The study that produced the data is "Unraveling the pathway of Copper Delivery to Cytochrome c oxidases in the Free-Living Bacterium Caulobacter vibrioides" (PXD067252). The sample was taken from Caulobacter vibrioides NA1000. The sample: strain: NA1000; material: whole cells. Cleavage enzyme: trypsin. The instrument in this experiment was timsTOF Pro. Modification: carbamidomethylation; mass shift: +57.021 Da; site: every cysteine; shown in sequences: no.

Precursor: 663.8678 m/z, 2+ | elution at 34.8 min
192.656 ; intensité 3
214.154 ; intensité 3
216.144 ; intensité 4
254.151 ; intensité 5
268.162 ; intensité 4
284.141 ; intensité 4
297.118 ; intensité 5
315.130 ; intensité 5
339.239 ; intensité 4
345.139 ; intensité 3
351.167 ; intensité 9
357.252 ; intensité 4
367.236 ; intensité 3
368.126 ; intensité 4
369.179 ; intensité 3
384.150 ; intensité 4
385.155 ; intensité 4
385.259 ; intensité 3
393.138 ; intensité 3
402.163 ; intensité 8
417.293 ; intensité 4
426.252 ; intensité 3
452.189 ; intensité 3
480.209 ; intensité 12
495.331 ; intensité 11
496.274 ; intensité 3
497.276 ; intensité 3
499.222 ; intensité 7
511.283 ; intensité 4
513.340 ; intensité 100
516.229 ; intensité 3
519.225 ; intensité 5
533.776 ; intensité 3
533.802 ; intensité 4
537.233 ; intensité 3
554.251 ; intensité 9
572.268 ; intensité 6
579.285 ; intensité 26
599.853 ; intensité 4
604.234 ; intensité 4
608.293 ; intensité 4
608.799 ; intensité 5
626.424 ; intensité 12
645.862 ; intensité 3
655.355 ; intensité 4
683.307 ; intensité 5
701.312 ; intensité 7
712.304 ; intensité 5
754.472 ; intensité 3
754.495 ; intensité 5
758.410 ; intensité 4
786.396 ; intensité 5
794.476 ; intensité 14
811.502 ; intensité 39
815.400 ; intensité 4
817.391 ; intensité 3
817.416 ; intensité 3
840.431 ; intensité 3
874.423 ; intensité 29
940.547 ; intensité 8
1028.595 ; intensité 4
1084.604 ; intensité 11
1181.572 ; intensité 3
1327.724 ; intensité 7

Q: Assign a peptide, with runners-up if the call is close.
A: ELGSQ(deam)GQIPGLVK 0.99

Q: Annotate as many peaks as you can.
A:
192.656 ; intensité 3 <unknown>
214.154 ; intensité 3 <unknown>
216.144 ; intensité 4 <unknown>
254.151 ; intensité 5 <unknown>
268.162 ; intensité 4 <unknown>
284.141 ; intensité 4 <unknown>
297.118 ; intensité 5 <unknown>
315.130 ; intensité 5 <int Q(deam)GQ>
339.239 ; intensité 4 <unknown>
345.139 ; intensité 3 <unknown>
351.167 ; intensité 9 <unknown>
357.252 ; intensité 4 <unknown>
367.236 ; intensité 3 <int PGLV>
368.126 ; intensité 4 <unknown>
369.179 ; intensité 3 <b4-H2O>
384.150 ; intensité 4 <unknown>
385.155 ; intensité 4 <unknown>
385.259 ; intensité 3 <unknown>
393.138 ; intensité 3 <unknown>
402.163 ; intensité 8 <int SQ(deam)GQ>
417.293 ; intensité 4 <unknown>
426.252 ; intensité 3 <unknown>
452.189 ; intensité 3 <unknown>
480.209 ; intensité 12 <unknown>
495.331 ; intensité 11 <unknown>
496.274 ; intensité 3 <unknown>
497.276 ; intensité 3 <unknown>
499.222 ; intensité 7 <unknown>
511.283 ; intensité 4 <unknown>
513.340 ; intensité 100 <y5>
516.229 ; intensité 3 <b5>
519.225 ; intensité 5 <unknown>
533.776 ; intensité 3 <unknown>
533.802 ; intensité 4 <y11-H2O++>
537.233 ; intensité 3 <unknown>
554.251 ; intensité 9 <unknown>
572.268 ; intensité 6 <unknown>
579.285 ; intensité 26 <unknown>
599.853 ; intensité 4 <unknown>
604.234 ; intensité 4 <unknown>
608.293 ; intensité 4 <unknown>
608.799 ; intensité 5 <unknown>
626.424 ; intensité 12 <y6>
645.862 ; intensité 3 <unknown>
655.355 ; intensité 4 <parent-NH3++>
683.307 ; intensité 5 <b7-H2O>
701.312 ; intensité 7 <b7>
712.304 ; intensité 5 <unknown>
754.472 ; intensité 3 <y7>
754.495 ; intensité 5 <unknown>
758.410 ; intensité 4 <unknown>
786.396 ; intensité 5 <unknown>
794.476 ; intensité 14 <y8-NH3>
811.502 ; intensité 39 <y8>
815.400 ; intensité 4 <unknown>
817.391 ; intensité 3 <unknown>
817.416 ; intensité 3 <unknown>
840.431 ; intensité 3 <unknown>
874.423 ; intensité 29 <unknown>
940.547 ; intensité 8 <y9>
1028.595 ; intensité 4 <unknown>
1084.604 ; intensité 11 <y11>
1181.572 ; intensité 3 <unknown>
1327.724 ; intensité 7 <unknown>

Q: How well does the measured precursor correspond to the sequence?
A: The calculated m/z equals 663.8668; accordingly, the error equals +1.5 ppm.

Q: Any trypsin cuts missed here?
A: Count: 0.